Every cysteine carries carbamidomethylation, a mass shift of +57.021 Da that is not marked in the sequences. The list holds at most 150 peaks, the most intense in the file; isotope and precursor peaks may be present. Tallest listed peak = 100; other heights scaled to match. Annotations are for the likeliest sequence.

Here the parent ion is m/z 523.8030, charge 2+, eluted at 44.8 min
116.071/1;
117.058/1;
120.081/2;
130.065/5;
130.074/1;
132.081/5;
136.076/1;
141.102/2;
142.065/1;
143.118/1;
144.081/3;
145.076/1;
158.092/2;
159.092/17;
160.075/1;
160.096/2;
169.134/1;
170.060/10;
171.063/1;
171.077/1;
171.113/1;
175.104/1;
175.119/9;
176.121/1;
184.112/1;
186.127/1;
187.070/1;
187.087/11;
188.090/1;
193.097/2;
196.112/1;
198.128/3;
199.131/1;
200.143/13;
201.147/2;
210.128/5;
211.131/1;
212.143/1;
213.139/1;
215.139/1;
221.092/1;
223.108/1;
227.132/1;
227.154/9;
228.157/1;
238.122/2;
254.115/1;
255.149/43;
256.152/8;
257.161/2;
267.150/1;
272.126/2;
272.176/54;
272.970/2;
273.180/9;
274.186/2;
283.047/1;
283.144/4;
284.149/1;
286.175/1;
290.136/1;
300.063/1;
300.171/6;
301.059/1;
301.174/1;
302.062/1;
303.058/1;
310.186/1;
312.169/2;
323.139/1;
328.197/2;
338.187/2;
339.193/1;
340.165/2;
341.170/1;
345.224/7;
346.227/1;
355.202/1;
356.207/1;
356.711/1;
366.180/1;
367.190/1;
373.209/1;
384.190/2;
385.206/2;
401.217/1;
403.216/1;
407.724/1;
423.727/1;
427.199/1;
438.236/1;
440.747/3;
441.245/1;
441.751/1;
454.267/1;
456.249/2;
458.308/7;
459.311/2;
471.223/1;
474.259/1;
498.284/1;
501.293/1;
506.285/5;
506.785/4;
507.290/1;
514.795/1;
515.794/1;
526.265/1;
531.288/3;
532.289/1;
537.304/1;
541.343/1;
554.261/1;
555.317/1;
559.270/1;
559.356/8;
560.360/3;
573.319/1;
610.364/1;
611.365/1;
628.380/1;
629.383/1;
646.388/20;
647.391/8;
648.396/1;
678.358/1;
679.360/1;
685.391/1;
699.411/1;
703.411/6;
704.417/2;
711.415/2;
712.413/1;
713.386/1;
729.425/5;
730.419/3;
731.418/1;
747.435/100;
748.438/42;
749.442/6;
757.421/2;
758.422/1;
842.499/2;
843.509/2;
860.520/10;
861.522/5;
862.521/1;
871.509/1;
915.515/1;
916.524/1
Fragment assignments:
175.119,y(1) +R
345.224,y(3) +AV
458.308,y(4) +I
559.356,y(5) +T
646.388,y(6) +S
747.435,y(7) +T
860.520,y(8) +I
300.171,b(2) +WI
401.217,b(3) +T
158.092,y(1)-NH3
257.161,y(2)-NH3
328.197,y(3)-NH3
541.343,y(5)-H2O
628.380,y(6)-H2O
729.425,y(7)-H2O
272.176,a(2)
514.795,precursor-H2O^2+
143.118,internal AV-CO
171.113,internal AV
215.139,internal IT
272.126,internal TST-H2O
286.175,internal TIA
290.136,internal TST
373.209,internal STIA
403.216,internal ITST
159.092,imm(W)
160.096,imm(W) isotope
176.121,y(1) isotope
273.180,a(2) isotope
274.186,a(2) 2nd isotope
301.174,b(2) isotope
346.227,y(3) isotope
459.311,y(4) isotope
560.360,y(5) isotope
629.383,y(6)-H2O isotope
647.391,y(6) isotope
648.396,y(6) 2nd isotope
748.438,y(7) isotope
749.442,y(7) 2nd isotope
861.522,y(8) isotope
862.521,y(8) 2nd isotope
Potential peptides:
  WITSTIAVR: very strong, 99%
Elemental formula: C48H79N13O13
Calculated monoisotopic mass: 1045.5920 Da
Matched intensity: 62%
Bond coverage: 7 of 8
Organism: Homo sapiens
Observed mass: 1045.591 Da

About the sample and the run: The sample is from Homo sapiens. Dissociation method: HCD.